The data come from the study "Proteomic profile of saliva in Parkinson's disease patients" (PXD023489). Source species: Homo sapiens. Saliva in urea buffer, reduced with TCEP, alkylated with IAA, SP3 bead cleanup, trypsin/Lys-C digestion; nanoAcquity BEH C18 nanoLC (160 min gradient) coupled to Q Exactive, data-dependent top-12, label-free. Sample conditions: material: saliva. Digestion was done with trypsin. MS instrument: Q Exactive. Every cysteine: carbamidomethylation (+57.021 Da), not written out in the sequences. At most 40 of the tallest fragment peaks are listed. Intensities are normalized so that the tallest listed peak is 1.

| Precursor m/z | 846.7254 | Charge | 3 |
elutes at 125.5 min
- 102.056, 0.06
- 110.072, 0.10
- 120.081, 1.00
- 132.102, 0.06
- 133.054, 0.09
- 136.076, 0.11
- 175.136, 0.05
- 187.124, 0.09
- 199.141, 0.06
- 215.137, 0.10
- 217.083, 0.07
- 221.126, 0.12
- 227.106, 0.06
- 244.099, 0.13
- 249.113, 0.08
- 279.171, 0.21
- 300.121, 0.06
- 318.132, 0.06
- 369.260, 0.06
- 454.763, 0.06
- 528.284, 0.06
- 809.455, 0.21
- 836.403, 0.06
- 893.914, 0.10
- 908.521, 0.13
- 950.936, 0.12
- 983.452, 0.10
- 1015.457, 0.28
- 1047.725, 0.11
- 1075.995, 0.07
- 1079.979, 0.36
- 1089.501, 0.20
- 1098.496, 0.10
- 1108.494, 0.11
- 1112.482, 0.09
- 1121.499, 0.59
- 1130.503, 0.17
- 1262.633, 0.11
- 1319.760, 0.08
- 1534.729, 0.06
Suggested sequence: LVRPEVDVM(+15.99)CTAFHDNEETFL
Confidence: near certain
PTMs: oxidation on M9
Monoisotopic mass: 2537.1567 Da
Precursor mass error: -0.9 ppm
Bonds covered: 12 of 20
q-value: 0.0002
Source protein: Albumin (ALB, P02768)
Location: 139-159
Measured neutral mass: 2537.154 Da
Order taken from the database: L1-R3, P4-D7, C10-F13
Fragment assignments: {"Imm-E": 102.056, "Imm-H": 110.072, "Imm-F": 120.081, "y1": 132.102, "y2": 279.171, "b3": 369.260, "b8 2+": 454.763, "b9 2+": 528.284, "b7": 809.455, "b14 2+": 836.403, "b15 2+": 893.914, "b8": 908.521, "b16 2+": 950.936, "b17 2+": 1015.457, "b18 2+": 1079.979, "b19-H2O 2+": 1121.499, "b19 2+": 1130.503, "b13": 1534.729}